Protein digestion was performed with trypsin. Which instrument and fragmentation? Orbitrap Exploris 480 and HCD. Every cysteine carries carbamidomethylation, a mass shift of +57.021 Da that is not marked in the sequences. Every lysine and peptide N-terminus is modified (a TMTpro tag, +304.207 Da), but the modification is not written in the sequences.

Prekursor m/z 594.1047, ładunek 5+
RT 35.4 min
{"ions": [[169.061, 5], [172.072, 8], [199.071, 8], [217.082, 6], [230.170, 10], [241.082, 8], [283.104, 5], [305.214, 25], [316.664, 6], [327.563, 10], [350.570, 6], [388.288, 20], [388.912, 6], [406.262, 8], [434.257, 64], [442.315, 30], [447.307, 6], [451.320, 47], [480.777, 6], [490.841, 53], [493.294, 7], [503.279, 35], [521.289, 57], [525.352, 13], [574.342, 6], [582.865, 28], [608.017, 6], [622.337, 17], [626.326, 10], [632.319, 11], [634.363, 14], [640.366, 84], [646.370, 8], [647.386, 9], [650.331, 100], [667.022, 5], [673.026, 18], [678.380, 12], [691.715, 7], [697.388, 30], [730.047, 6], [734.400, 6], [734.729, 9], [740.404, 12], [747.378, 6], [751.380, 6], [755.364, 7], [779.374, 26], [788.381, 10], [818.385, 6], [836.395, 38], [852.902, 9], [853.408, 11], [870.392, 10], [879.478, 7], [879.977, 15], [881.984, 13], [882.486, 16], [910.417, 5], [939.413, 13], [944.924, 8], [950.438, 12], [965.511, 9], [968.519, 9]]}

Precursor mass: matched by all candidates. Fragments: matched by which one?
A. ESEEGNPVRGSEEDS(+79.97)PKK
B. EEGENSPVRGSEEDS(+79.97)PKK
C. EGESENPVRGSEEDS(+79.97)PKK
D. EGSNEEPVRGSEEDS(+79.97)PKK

Chosen: A (ESEEGNPVRGSEEDS(+79.97)PKK). Count of matched b and y ions: 16 for A, 11 for B, 12 for C and 11 for D.

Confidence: 0.99
Peak identities: 172.07 -> int(GN); 199.07 -> int(SE-H2O); 217.08 -> int(SE); 305.21 -> cleaved tag; 327.56 -> y(3)+++; 406.26 -> a(1); 434.26 -> b(1); 442.32 -> y(2)++; 451.32 -> y(1); 490.84 -> y(3)++; 493.29 -> a(2); 503.28 -> b(2)-H2O; 521.29 -> b(2); 525.35 -> y(4)-H3PO4++; 574.34 -> y(4)++; 582.87 -> y(5)-H3PO4++; 622.34 -> a(3); 626.33 -> int(PVRGSE); 632.32 -> b(3)-H2O; 647.39 -> y(6)-H3PO4++; 650.33 -> b(3); 673.03 -> y(12)+++; 730.05 -> y(14)+++; 751.38 -> a(4); 779.37 -> b(4); 788.38 -> b(12)++; 818.39 -> b(5)-H2O; 836.40 -> b(5); 852.90 -> b(13)++; 853.41 -> b(13)++ isotope; 910.42 -> b(14)++; 944.92 -> b(15)-H3PO4++; 950.44 -> b(6)